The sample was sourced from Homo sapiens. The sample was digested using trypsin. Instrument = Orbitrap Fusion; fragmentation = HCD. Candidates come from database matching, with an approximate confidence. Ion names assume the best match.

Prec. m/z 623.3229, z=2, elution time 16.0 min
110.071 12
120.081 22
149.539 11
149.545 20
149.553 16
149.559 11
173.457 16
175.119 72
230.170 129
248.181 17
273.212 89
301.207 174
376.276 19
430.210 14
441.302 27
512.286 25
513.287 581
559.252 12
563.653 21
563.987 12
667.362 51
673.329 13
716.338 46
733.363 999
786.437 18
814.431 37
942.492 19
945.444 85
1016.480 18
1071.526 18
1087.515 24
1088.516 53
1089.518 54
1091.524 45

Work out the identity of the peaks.
175.119 -> y1+ +R; 733.363 -> y6+; 945.444 -> y8+ +PD; 301.207 -> b1+ +[TMT6plex]-A; 513.287 -> b3+ +PD; 667.362 -> b5+ +PG; 814.431 -> b6+ +F; 942.492 -> b7+ +Q; 1071.526 -> b8+ +E; 716.338 -> y6-NH3+; 273.212 -> a1+; 786.437 -> a6+; 430.210 -> int PGFQ; 559.252 -> int PGFQE; 120.081 -> imm F; 230.170 -> tag ion

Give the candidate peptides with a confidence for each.
[TMT6plex]-APDPGFQER
Chance of being right: 99%
Also possible: -